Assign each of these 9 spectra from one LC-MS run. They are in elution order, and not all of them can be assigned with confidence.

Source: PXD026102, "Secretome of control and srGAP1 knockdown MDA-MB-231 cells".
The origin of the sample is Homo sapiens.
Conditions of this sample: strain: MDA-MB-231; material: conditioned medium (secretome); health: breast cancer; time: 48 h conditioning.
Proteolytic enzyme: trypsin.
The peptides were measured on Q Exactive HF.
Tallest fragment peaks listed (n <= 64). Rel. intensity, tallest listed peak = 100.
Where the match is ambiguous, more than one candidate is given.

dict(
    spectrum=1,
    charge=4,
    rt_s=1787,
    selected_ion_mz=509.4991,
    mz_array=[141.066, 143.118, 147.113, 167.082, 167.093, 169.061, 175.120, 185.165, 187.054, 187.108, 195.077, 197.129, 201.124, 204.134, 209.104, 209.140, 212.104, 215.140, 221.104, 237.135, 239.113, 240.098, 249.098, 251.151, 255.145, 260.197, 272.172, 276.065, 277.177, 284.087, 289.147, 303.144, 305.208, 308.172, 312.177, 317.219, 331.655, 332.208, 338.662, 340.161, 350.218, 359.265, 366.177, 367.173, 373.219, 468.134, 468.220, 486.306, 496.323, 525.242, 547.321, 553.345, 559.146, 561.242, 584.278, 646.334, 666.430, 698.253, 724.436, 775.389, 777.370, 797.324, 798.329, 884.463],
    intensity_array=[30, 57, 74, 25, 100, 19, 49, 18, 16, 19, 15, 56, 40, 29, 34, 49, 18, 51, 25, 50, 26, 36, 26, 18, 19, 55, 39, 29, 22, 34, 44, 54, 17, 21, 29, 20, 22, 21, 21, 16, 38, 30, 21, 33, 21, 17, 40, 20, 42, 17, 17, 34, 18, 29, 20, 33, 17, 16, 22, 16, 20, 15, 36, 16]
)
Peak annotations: y(1) = 147.113, b(2)-H2O = 239.113, b(2)-NH3 = 240.098, y(2) = 260.197, y(5)++ = 305.208, b(5)-H2O++ = 331.655, b(3)-H2O = 340.161, internal-IHV = 350.218, y(3) = 359.265, internal-DIH = 366.177, b(6)-H2O++ = 367.173, b(4)-H2O = 468.220, y(4) = 496.323, y(10)-H2O++ = 584.278, y(6) = 724.436, y(7) = 884.463
Rank 1: QQTQH[+57.0215]AVEGDC[+57.0215]DIHVLK
Confidence: tentative, 50%
Next best: QQTQHAVEGD[+57.0215]C[+57.0215]DIHVLK (speculative, 10%); QQTQHAVE[+57.0215]GDC[+57.0215]DIHVLK (speculative, 10%); another sequence or form (speculative, 30%)
Localization is not certain.

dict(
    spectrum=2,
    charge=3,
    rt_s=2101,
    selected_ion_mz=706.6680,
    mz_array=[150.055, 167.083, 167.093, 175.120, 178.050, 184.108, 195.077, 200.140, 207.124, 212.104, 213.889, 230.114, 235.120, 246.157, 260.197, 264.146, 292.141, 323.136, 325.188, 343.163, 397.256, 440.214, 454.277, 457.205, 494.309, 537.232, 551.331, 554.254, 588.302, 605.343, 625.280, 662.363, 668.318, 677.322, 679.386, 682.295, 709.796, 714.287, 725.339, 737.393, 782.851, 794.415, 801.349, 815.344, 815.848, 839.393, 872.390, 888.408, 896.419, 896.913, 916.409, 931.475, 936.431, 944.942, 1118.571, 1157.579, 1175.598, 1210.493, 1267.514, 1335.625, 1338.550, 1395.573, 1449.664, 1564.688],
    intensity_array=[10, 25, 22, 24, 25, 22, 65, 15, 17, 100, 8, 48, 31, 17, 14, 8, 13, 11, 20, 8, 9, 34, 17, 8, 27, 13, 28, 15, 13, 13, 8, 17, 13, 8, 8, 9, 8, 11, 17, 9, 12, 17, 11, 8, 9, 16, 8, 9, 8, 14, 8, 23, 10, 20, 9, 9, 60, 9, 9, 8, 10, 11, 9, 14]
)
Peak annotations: b(2)-H2O = 212.104, b(2) = 230.114, y(2) = 260.197, internal-PH[+57.0215]-CO = 264.146, internal-PH[+57.0215] = 292.141, internal-PNL = 325.188, internal-NLD = 343.163, internal-PNLD = 440.214, y(3) = 454.277, internal-NLDN = 457.205, y(4) = 551.331, internal-PNLDN = 554.254, y(9)++ = 588.302, y(5)-NH3 = 662.363, y(10)++ = 668.318, y(5) = 679.386, internal-PNLDNC[+57.0215] = 714.287, y(11)++ = 725.339, y(12)++ = 782.851, y(6) = 794.415, y(13)++ = 839.393, y(14)++ = 896.419, y(14)++ M+1 = 896.913, y(7) = 931.475, y(15)-NH3++ = 936.431, y(15)++ = 944.942, y(9)-H2O = 1157.579, y(9) = 1175.598, y(10) = 1335.625, y(11) = 1449.664, y(12) = 1564.688
Rank 1: TQPNLDNC[+57.0215]PFHDQPH[+57.0215]LK
Confidence: fair, 65%
Next best: another sequence or form (speculative, 35%)

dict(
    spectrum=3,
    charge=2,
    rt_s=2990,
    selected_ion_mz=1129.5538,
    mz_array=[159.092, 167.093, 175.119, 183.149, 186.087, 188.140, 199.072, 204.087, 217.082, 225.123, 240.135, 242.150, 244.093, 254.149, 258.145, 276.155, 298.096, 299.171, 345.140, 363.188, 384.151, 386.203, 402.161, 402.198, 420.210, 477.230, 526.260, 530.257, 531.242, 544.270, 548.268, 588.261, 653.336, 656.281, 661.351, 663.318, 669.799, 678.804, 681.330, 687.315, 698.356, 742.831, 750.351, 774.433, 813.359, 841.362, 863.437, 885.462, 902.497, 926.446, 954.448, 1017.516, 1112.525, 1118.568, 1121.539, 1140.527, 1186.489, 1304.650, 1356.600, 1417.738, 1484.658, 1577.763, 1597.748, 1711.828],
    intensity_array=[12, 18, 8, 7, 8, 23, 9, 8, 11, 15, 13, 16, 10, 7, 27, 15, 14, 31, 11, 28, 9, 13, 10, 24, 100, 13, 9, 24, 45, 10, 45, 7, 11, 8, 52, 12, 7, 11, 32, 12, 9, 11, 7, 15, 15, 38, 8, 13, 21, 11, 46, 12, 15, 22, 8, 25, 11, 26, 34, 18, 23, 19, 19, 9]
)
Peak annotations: Imm-W = 159.092, internal-QG = 186.087, internal-TD-H2O = 199.072, internal-TD = 217.082, internal-QL = 242.150, internal-DQ = 244.093, y(2)-H2O = 258.145, y(2) = 276.155, internal-HC[+57.0215] = 298.096, b(2) = 299.171, internal-TDQ = 345.140, y(3) = 363.188, b(3) = 386.203, internal-QGSE = 402.161, y(4)-H2O = 402.198, y(4) = 420.210, b(5)-H2O = 526.260, y(5)-H2O = 530.257, y(5)-NH3 = 531.242, b(5) = 544.270, y(5) = 548.268, a(6) = 653.336, y(6) = 661.351, b(6)-H2O = 663.318, b(11)-H2O++ = 669.799, b(11)++ = 678.804, b(6) = 681.330, b(12)++ = 742.831, y(7) = 774.433, b(7) = 841.362, y(8)-NH3 = 885.462, y(8) = 902.497, a(8) = 926.446, b(8) = 954.448, y(9) = 1017.516, a(9) = 1112.525, y(10) = 1118.568, b(9) = 1140.527, y(11) = 1304.650, b(11) = 1356.600, y(12) = 1417.738, b(12) = 1484.658, y(13) = 1577.763, b(13) = 1597.748
Rank 1: [+57.0215]-LQSGTHC[+57.0215]LWTDQLLQGSEK
Confidence: fair, 65%
Next best: another sequence or form (speculative, 35%)

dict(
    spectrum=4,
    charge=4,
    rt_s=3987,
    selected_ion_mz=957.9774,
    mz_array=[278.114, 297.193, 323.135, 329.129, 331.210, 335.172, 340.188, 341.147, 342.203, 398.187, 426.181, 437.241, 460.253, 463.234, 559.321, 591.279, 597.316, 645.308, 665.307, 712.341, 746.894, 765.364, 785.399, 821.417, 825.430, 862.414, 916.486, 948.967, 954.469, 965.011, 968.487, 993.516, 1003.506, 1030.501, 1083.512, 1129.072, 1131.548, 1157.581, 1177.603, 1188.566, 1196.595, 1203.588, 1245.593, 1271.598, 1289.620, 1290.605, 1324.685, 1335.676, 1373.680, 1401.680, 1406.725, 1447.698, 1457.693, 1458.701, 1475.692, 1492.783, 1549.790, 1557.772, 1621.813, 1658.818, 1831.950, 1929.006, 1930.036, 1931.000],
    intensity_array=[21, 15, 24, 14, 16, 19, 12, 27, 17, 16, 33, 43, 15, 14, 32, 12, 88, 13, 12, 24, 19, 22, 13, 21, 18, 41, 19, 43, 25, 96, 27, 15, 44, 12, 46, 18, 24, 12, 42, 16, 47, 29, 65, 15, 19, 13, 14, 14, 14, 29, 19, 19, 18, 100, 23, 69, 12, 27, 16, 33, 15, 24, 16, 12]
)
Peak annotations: internal-PAK = 297.193, internal-PAC[+57.0215] = 329.129, internal-PLE = 340.188, b(3) = 342.203, internal-PPAC[+57.0215] = 426.181, internal-PPLE = 437.241, y(5) = 597.316, b(11)++ = 645.308, y(6) = 712.341, y(13)++ = 746.894, y(21)+++ = 785.399, y(7) = 825.430, y(16)++ = 916.486, y(8) = 954.469, y(17)++ = 965.011, y(9) = 1083.512, y(20)++ = 1129.072, y(21)++ = 1177.603, b(10) = 1188.566, y(10) = 1196.595, b(11)-H2O = 1271.598, b(11) = 1289.620, y(11) = 1324.685, b(24)++ = 1373.680, a(12) = 1447.698, b(12)-H2O = 1457.693, b(12) = 1475.692, y(13) = 1492.783, y(14) = 1621.813, y(16) = 1831.950, y(17) = 1929.006
Rank 1: LIDALESH[+57.0215]HDTWPPAC[+57.0215]PPLEPAKLEEIDGFFAR
Confidence: speculative, 30%
Next best: LIDALESHH[+57.0215]DTWPPAC[+57.0215]PPLEPAKLEEIDGFFAR (speculative, 30%); LIDALE[+57.0215]SHHDTWPPAC[+57.0215]PPLEPAKLEEIDGFFAR (speculative, 5%); LIDALESHHD[+57.0215]TWPPAC[+57.0215]PPLEPAKLEEIDGFFAR (speculative, 5%); another sequence or form (speculative, 30%)
Localization is not certain.

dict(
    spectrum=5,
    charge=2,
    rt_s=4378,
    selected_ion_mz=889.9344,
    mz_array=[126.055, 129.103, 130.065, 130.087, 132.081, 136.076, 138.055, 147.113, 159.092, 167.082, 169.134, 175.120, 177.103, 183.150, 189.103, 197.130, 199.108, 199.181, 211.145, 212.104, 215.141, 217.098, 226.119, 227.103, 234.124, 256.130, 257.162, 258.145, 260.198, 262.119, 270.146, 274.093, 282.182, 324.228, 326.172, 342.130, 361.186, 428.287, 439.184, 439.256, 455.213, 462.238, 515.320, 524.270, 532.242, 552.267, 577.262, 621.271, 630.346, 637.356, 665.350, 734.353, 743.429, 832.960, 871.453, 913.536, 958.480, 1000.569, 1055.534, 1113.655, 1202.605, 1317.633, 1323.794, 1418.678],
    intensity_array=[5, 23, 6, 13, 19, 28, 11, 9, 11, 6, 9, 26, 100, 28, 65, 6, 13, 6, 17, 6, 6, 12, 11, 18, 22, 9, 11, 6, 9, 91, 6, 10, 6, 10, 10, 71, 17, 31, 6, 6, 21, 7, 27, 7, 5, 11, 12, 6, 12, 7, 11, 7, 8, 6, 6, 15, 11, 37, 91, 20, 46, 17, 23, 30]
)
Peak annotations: Imm-Y = 136.076, y(1) = 175.120, a(1) = 177.103, a(2) = 234.124, internal-GVT = 258.145, b(2) = 262.119, b(3) = 361.186, b(4) = 462.238, b(5) = 577.262, internal-PSC[+57.0215]YL = 621.271, internal-PSC[+57.0215]YLL = 734.353, y(6) = 871.453, y(7) = 958.480, y(8) = 1055.534, y(9) = 1202.605, y(10) = 1317.633, y(11) = 1418.678
Rank 1: [+57.0215]-FGVTDFPSC[+57.0215]YLLFR
Confidence: fair, 70%
Next best: another sequence or form (speculative, 30%)

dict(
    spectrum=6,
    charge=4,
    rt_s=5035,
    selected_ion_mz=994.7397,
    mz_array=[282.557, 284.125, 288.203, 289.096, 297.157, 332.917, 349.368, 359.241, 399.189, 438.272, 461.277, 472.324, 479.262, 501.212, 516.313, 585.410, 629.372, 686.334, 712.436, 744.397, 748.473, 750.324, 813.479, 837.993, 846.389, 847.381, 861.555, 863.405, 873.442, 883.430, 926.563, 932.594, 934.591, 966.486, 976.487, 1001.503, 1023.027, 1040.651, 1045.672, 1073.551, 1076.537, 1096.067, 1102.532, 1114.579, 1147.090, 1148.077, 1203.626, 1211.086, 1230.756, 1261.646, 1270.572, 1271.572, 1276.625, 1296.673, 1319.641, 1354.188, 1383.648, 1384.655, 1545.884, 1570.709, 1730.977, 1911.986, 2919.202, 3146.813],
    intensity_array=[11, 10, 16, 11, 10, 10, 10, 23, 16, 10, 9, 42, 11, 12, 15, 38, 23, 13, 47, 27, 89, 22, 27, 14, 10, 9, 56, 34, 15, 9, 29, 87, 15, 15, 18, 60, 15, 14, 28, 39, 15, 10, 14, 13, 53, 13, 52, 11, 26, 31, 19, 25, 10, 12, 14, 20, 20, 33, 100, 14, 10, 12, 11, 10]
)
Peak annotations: y(2) = 288.203, internal-QC[+57.0215] = 289.096, y(3) = 359.241, internal-LALY = 461.277, y(4) = 472.324, internal-PSMGQ = 501.212, y(5) = 585.410, y(6) = 748.473, b(6) = 750.324, b(7)-NH3 = 846.389, y(7) = 861.555, b(7) = 863.405, y(8) = 932.594, b(8) = 976.487, y(9) = 1045.672, y(20)++ = 1096.067, b(10)-H2O = 1102.532, y(22)++ = 1211.086, y(11) = 1230.756, y(25)-H2O++ = 1383.648, y(14) = 1545.884, y(16) = 1730.977
Rank 1: LGYQQC[+57.0215]LLGSAFSEDDGDC[+57.0215]QGKPSMGQLALYLLALR with an M+1 precursor
Confidence: good, 90%
PTMs: carbamidomethylation on C6 and carbamidomethylation on C19 | Share of listed intensity explained: 45% | Cleavages seen: 16 of 35 | Order not fixed by the main ion series: L1-C6, G9-E14, G17-Q20, G21-K22, P23-M25, G26-Q27, L35-R36

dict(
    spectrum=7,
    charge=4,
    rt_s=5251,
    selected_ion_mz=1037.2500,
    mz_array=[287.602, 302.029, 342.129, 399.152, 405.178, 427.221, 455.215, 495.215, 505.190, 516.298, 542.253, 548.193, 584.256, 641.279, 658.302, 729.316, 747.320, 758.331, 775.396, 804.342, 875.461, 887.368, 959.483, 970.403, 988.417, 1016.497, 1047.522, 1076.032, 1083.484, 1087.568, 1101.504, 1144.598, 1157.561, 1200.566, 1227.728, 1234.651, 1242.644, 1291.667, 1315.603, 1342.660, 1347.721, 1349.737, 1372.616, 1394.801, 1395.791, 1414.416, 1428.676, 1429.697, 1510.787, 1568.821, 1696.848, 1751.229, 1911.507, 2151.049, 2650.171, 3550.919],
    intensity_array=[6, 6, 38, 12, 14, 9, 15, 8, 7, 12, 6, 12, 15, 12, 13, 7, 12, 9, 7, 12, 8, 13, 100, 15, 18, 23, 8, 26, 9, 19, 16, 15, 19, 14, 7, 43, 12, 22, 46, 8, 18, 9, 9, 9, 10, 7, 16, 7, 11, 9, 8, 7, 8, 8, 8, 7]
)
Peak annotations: internal-PDE = 342.129, internal-FQE = 405.178, internal-PDEI = 455.215, internal-EYPD = 505.190, y(4) = 516.298, b(9)-H2O++ = 542.253, b(4) = 548.193, internal-PDEIE[+57.0215] = 641.279, b(11)++ = 658.302, b(6) = 758.331, y(6) = 775.396, internal-PDEIE[+57.0215]Y = 804.342, b(7) = 887.368, y(8) = 959.483, b(8)-H2O = 970.403, b(8) = 988.417, y(17)++ = 1076.032, b(9)-H2O = 1083.484, y(9) = 1087.568, b(9) = 1101.504, y(18)++ = 1157.561, b(10) = 1200.566, y(10) = 1234.651, b(11) = 1315.603, y(11) = 1347.721, b(12) = 1428.676, y(12) = 1510.787, y(13) = 1696.848, y(17) = 2151.049
Rank 1: SYC[+57.0215]HPIETLVDIFQEYPDEIE[+57.0215]YIFKPSC[+57.0215]VPLMR
Confidence: tentative, 60%
Next best: SYC[+57.0215]HPIETLVDIFQEYPDE[+57.0215]IEYIFKPSC[+57.0215]VPLMR (speculative, 5%); SYC[+57.0215]HPIETLVDIFQEYPD[+57.0215]EIEYIFKPSC[+57.0215]VPLMR (speculative, 5%); another sequence or form (speculative, 30%)
Localization is not certain.

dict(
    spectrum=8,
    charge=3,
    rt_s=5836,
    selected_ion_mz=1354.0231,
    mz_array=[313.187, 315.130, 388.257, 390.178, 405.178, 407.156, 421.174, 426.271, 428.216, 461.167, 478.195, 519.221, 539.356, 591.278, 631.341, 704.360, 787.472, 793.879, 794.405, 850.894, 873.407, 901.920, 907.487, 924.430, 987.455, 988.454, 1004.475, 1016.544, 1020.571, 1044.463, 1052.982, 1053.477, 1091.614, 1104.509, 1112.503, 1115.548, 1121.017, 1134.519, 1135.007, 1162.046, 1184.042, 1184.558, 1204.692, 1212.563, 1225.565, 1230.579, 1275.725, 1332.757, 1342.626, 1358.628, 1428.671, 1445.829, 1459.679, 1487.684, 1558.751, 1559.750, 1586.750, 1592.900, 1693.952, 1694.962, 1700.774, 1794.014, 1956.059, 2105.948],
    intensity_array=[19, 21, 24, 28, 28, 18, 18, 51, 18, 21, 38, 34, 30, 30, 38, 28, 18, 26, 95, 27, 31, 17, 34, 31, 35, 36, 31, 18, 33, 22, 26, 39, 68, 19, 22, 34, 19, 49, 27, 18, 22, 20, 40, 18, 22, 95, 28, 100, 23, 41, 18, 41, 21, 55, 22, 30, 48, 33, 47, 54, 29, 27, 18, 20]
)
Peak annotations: internal-GALA = 313.187, internal-NFQ = 390.178, internal-FQE = 405.178, internal-QEY = 421.174, internal-NFQE = 519.221, y(5) = 631.341, b(13)++ = 793.879, y(6) = 794.405, b(14)++ = 850.894, b(7) = 873.407, y(7) = 907.487, b(15)++ = 924.430, b(8) = 987.455, b(16)++ = 988.454, y(8) = 1020.571, b(17)-NH3++ = 1044.463, b(17)++ = 1052.982, b(17)++ M+1 = 1053.477, y(9) = 1091.614, b(9) = 1115.548, b(18)++ = 1134.519, b(19)++ = 1184.042, y(10) = 1204.692, b(10)-H2O = 1212.563, b(20)-H2O++ = 1225.565, b(10) = 1230.579, y(11) = 1275.725, y(12) = 1332.757, b(11) = 1358.628, b(24)++ = 1428.671, y(13) = 1445.829, a(12) = 1459.679, b(12) = 1487.684, a(13) = 1558.751, a(13) M+1 = 1559.750, b(13) = 1586.750, y(14) = 1592.900, y(15) = 1693.952, y(15) M+1 = 1694.962, b(14) = 1700.774, y(17) = 1956.059
Rank 1: LMEDLDRNKDQEVNFQEYVTFLGALALIYNE[+57.0215]ALK
Confidence: speculative, 30%
Next best: LMEDLDRNKDQEVNFQEYVTFLGALALIYNEALK[+57.0215] (speculative, 30%); another sequence or form (tentative, 40%)
Localization is not certain.

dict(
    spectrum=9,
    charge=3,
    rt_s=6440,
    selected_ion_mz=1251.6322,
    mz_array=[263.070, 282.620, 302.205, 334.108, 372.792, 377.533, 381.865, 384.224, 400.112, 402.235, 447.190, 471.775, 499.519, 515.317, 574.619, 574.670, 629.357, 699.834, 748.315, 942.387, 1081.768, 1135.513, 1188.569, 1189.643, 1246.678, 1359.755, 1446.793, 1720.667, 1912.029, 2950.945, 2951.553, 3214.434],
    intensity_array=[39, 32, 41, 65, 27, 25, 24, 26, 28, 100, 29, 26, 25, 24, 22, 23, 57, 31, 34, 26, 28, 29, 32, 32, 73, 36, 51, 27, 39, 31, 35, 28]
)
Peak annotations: b(2) = 263.070, b(3) = 334.108, y(4)-H2O = 384.224, y(4) = 402.235, b(4) = 447.190, y(5) = 515.317, y(6) = 629.357, b(7) = 748.315, y(11) = 1189.643, y(12) = 1246.678, y(13) = 1359.755, y(14) = 1446.793
Rank 1: DM[+15.9949]ALSDVTEESEIISELVQTVSLGGNYLLNIGPTK with an M+1 precursor
Confidence: tentative, 55%
Next best: DM[+15.9949]ALSDVTEESEIISELVQ[+0.9840]TVSLGGNYLLNIGPTK (speculative, 30%)
Deamidation and a 13C precursor both add about 1 Da.